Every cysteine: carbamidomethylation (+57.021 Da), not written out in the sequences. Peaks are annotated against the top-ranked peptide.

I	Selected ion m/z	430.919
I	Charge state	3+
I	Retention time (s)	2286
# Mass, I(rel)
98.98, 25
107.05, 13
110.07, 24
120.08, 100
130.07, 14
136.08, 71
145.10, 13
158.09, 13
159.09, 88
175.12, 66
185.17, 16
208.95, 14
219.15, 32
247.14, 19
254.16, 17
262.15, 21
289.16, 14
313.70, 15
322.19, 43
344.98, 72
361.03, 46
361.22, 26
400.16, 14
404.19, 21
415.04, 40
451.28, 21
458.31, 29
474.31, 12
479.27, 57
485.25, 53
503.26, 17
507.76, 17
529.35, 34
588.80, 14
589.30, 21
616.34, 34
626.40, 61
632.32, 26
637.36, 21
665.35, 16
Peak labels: 175.12 -> y1 +R; 458.31 -> y4 +AVL; 529.35 -> y5 +A; 626.40 -> y6 +P; 313.70 -> y6++; 254.16 -> b2 +RP; 479.27 -> b4 +PQ; 665.35 -> b5 +W; 158.09 -> y1-NH3; 451.28 -> a4; 637.36 -> a5; 159.09 -> W immonium
Rank 1: RPPQWPAAVLR (99%)
Mods: none
Molecular formula: C60H95N19O13
Calculated monoisotopic mass: 1289.7357 Da
Intensity explained: 34%
Backbone bonds with an ion: 6 of 10
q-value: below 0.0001
Protein match: tRNA pseudouridine synthase A (truA, Q0RRP1)
Location: 231-241
Species: Frankia alni
Measured neutral mass: 1289.735 Da

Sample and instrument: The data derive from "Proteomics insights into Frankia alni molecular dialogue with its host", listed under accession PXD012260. Derived from Frankia alni ACN14a. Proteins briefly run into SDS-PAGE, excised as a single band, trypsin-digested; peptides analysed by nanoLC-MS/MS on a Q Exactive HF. The sample: strain: ACN14a. Protein digestion was performed with trypsin.